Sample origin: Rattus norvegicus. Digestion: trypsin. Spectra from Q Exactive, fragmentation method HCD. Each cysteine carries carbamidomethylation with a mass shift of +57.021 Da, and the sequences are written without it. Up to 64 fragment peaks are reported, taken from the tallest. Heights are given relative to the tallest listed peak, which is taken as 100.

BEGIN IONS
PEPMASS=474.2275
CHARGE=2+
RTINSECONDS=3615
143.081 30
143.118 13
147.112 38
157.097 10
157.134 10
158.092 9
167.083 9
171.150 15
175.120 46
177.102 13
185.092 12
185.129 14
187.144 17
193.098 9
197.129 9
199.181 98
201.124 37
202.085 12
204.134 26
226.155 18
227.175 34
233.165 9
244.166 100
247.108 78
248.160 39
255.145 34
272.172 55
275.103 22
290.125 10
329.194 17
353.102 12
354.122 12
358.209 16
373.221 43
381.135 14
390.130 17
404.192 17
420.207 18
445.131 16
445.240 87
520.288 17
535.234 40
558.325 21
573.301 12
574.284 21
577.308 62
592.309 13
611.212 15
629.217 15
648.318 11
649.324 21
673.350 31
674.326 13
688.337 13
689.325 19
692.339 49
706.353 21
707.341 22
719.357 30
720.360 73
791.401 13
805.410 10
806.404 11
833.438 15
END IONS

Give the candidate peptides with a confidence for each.
[Gln->pyro-Glu]-QYDISNPK
How sure: very high

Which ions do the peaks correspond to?
y2 244.166
y4 445.240
a2 247.108
y1 147.112
y6 673.350
b2 275.103
y5 558.325
y2-H2O 226.155
b3 390.130
y3 358.209
Apparently also in the isolation window: M[Oxidation]CHPSVDGFTPR (3+), giving y1 175.120, y2 272.172, y3 373.221, b3 445.131, y4 520.288, y5 577.308, b5 629.217, y6 692.339, y7 791.401